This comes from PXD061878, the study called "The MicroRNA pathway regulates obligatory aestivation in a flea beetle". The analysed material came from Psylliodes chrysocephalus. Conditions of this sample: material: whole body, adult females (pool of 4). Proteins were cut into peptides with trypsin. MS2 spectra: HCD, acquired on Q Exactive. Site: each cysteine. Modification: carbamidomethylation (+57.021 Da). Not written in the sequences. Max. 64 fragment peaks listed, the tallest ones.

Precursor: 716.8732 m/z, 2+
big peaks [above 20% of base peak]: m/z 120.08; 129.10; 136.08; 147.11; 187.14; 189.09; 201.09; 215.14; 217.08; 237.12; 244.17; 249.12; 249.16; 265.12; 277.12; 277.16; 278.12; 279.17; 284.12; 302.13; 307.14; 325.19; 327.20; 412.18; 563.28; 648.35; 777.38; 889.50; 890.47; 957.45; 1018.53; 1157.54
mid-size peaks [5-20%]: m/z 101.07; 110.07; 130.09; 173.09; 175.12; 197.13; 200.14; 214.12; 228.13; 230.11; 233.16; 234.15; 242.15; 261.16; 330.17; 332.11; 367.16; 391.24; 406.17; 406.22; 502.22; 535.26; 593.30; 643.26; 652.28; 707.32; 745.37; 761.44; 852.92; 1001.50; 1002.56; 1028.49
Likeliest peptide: AETLQLELEVCK - 99%
Mass error: +2.7 ppm; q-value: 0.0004; Protein's organism: Psylliodes chrysocephalus; Neutral mass: 1431.732 Da; Residues whose order the peaks leave open: A1-E2
Annotation: 101.07 -> imm Q, 129.10 -> y1-H2O, 130.09 -> y1-NH3, 147.11 -> y1, 173.09 -> a2, 201.09 -> b2, 284.12 -> b3-H2O, 302.13 -> b3, 307.14 -> y2, 406.22 -> y3, 535.26 -> y4, 648.35 -> y5, 777.38 -> y6, 890.47 -> y7, 1001.50 -> y8-NH3, 1018.53 -> y8